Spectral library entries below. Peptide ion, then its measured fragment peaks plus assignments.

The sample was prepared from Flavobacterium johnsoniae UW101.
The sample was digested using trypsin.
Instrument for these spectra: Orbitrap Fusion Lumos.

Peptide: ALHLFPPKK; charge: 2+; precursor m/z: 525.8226
110.070 41 imm. H
129.101 68 y1-18
130.085 22 y1-17
147.112 43 y1
157.096 19
157.133 25 a2
173.127 23
183.112 40
185.091 20
238.117 35
251.149 23
270.144 25
322.186 63 b3
323.206 49 PPK internal
372.208 20
380.210 37
380.712 48
381.214 65
407.722 31
408.224 50
415.725 21
424.729 17
433.763 54 y7^2
469.311 81 y4
582.336 19 b5
591.326 45
592.327 64
616.379 36 y5
662.361 31
663.365 47
729.461 27 y6
759.413 45
760.417 69
761.419 100
815.439 20
823.416 27
847.448 33
848.450 80
866.519 17 y7
935.481 56
Match probability: 0.99

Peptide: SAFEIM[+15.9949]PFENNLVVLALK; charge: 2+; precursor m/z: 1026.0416
180.101 26
217.133 14 PF-28 internal
235.073 15
245.128 13 PF internal
249.122 14 FE-28 internal
260.196 22 y2
261.123 17
277.117 73 FE internal
288.133 14 b3-18
306.143 51 b3
331.233 20 y3
372.156 26 EIM[+15.9949]-18 internal
374.170 22 PFE internal
390.169 13 EIM[+15.9949] internal
390.201 29 FEI internal
417.175 18 b4-18
435.185 69 b4
441.243 12 NNLV internal
444.317 31 y4
471.218 14 ENNL internal
488.213 18 PFEN internal
530.260 17 b5-18
543.384 40 y5
548.269 13 b5
585.229 23
602.254 24 PFENN internal
642.451 18 y6
670.317 15
687.343 18
698.310 40
715.338 52 PFENNL internal
797.379 30
814.404 31
896.446 17
913.473 27
1097.595 12
1232.545 13 b11-64
1259.730 14 y11
1356.780 100 y12
1440.820 13
Match probability: 0.99

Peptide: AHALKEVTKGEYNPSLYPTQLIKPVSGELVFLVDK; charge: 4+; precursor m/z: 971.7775
169.133 13
175.118 13
181.107 21 y3^2
192.076 18
209.102 95 b2
242.185 14 LK internal
262.138 34 y2
280.139 68 b3
280.164 14
309.154 18 PTQ-18 internal
327.165 45 PTQ internal
361.206 19 y3
393.223 14 b4
433.241 14
440.249 47 PTQL internal
474.291 15 y4
553.331 23 PTQLI internal
583.306 21 PVSGEL internal
621.357 26 y5
650.359 18 b6
682.373 21
711.403 17
720.424 15 y6
721.371 13 b13^2
749.425 23 b7
810.469 14
850.480 15 b8
860.953 16 b16-18^2
861.445 21 b16-17^2
869.955 26 b16^2
942.523 20
951.485 29 b17^2
992.578 13
1070.621 13
1106.605 18 y10
1302.722 100 y12
1430.810 19 y13
1431.814 21 y13 M+1
1441.737 23 b13
1543.908 18 y14
Match probability: 0.99

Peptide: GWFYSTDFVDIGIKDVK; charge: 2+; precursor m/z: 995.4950
159.091 5 imm. W
187.086 9
216.112 25 a2
244.107 100 b2
246.180 14 y2
251.102 4 YS internal
263.101 4 DF internal
274.117 8
283.143 20 FY-28 internal
286.139 6 DIG internal
304.113 5 STD internal
311.138 7 FY internal
343.196 6 y3-18
346.153 11
361.207 11 y3
362.169 6 DFV internal
391.174 22 b3
414.233 9 GIKD internal
451.180 5 STDF internal
477.196 4 DFVD internal
489.301 21 y4
513.301 7
527.316 6
602.384 6 y5
626.384 6
642.343 7
659.405 29 y6
665.273 4
741.409 8
772.488 24 y7
887.514 18 y8
986.583 10 y9
1104.551 4
1133.648 12 y10
1191.581 8
1248.674 8 y11
1349.722 9 y12
1354.642 4
1436.752 16 y13
1599.813 7 y14
Match probability: 0.99